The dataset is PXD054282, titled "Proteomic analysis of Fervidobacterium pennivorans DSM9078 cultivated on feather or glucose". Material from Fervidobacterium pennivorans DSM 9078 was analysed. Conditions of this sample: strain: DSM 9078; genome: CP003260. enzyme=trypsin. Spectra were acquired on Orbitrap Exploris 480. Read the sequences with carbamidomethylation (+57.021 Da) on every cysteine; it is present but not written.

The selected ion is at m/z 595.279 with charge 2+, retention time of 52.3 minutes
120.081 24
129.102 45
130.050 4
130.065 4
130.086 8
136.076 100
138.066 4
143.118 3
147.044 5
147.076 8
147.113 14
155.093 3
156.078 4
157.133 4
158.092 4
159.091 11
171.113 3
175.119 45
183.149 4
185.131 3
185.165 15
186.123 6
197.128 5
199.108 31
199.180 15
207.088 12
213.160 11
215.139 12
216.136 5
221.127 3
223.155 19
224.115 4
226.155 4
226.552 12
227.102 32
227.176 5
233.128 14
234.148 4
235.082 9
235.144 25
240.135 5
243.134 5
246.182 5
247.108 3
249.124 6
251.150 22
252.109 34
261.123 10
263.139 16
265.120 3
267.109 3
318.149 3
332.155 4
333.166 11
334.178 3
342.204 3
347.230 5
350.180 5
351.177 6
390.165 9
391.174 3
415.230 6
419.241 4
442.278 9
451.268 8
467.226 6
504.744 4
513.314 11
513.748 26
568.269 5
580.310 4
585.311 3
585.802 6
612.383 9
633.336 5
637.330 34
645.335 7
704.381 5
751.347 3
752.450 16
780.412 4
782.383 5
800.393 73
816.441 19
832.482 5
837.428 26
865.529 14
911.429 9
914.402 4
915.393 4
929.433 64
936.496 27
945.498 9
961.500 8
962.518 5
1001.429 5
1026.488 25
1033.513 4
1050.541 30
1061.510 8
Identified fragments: 136.076: Y immonium | 158.092: y1-17 | 175.119: y1 | 233.128: a2 | 261.123: b2 | 390.165: b3 | 451.268: y3 | 504.744: y8-18(2+) | 513.748: y8(2+) | 580.310: y4 | 637.330: y5 | 782.383: y6-18 | 800.393: y6 | 911.429: y7-18 | 929.433: y7 | 1026.488: y8
Sequence: YPEYGEYIR
Probability correct: 99%
Runners-up: none
Modifications: none; Chemical formula: C56H76N12O17; Monoisotopic mass: 1188.5451 Da; Organism: Fervidobacterium pennivorans; Precursor neutral mass: 1188.543 Da; Order not fixed by the main ion series: Y7-I8
Probable second peptide in the scan: HNVGFMVLDR/2 at m/z 594.30, with 252.109: b2 | 351.177: b3 | 633.336: y5 | 780.412: y6 | 837.428: y7 | 936.496: y8 | 1050.541: y9